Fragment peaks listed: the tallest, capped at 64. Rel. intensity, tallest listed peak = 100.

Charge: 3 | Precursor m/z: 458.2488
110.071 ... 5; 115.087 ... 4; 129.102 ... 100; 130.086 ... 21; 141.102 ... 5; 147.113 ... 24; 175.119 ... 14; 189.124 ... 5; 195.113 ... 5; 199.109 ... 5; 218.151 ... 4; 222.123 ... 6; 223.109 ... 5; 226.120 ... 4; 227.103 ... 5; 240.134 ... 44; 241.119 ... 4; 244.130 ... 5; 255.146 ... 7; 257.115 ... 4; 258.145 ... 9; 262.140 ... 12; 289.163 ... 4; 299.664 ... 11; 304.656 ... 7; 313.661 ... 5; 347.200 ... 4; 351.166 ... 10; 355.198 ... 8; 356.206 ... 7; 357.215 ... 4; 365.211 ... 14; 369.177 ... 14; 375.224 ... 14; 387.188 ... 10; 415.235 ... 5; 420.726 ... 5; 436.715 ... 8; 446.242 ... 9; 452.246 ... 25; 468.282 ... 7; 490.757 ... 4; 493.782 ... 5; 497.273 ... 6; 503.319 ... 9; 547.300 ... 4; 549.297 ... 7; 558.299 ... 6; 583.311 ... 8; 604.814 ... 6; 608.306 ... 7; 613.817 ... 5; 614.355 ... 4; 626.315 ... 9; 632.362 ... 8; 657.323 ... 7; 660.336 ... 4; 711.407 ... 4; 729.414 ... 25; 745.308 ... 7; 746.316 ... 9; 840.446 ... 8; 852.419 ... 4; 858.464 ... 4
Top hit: EKEKEPEKLDK
Confidence: confident
Modifications: none
Monoisotopic mass: 1371.7246 Da
Mass error: +0.0 ppm
Explained intensity: 75%
Bond coverage: 10 of 10
Protein: Splicing factor 3B subunit 2 (SF3B2, Q13435)
Residues: 402-412
Organism: Homo sapiens
What each peak is:
110.071 ... 5 ?; 115.087 ... 4 ?; 129.102 ... 100 y1-H2O; 130.086 ... 21 y1-NH3; 141.102 ... 5 ?; 147.113 ... 24 y1; 175.119 ... 14 ?; 189.124 ... 5 ?; 195.113 ... 5 ?; 199.109 ... 5 internal EP-CO; 218.151 ... 4 ?; 222.123 ... 6 ?; 223.109 ... 5 ?; 226.120 ... 4 ?; 227.103 ... 5 internal EP; 240.134 ... 44 b2-H2O; 241.119 ... 4 b2-NH3; 244.130 ... 5 y2-H2O; 255.146 ... 7 ?; 257.115 ... 4 ?; 258.145 ... 9 b2; 262.140 ... 12 y2; 289.163 ... 4 ?; 299.664 ... 11 ?; 304.656 ... 7 ?; 313.661 ... 5 b5-H2O++; 347.200 ... 4 ?; 351.166 ... 10 ?; 355.198 ... 8 internal KEP; 356.206 ... 7 y6-H2O++; 357.215 ... 4 y3-H2O; 365.211 ... 14 y6++; 369.177 ... 14 b3-H2O; 375.224 ... 14 y3; 387.188 ... 10 b3; 415.235 ... 5 y10+++; 420.726 ... 5 y7-H2O++; 436.715 ... 8 ?; 446.242 ... 9 ?; 452.246 ... 25 prec-H2O+++; 468.282 ... 7 internal PEKL; 490.757 ... 4 b8-H2O++; 493.782 ... 5 y8++; 497.273 ... 6 b4-H2O; 503.319 ... 9 y4; 547.300 ... 4 b9-H2O++; 549.297 ... 7 y9-H2O++; 558.299 ... 6 y9++; 583.311 ... 8 internal PEKLD; 604.814 ... 6 b10-H2O++; 608.306 ... 7 ?; 613.817 ... 5 b10++; 614.355 ... 4 y5-H2O; 626.315 ... 9 b5-H2O; 632.362 ... 8 y5; 657.323 ... 7 ?; 660.336 ... 4 ?; 711.407 ... 4 y6-H2O; 729.414 ... 25 y6; 745.308 ... 7 ?; 746.316 ... 9 ?; 840.446 ... 8 y7-H2O; 852.419 ... 4 b7-H2O; 858.464 ... 4 y7

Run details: Source species: Homo sapiens. The sample: clinical group: histologically normal; time: adult; material: natural killer cells; extract: SDS-PAGE gel protein fractionation; method: gel fractionation, LTQ Orbitrap Elite; fraction: 06. Enzyme used for proteolysis: trypsin. Fragmentation type: HCD.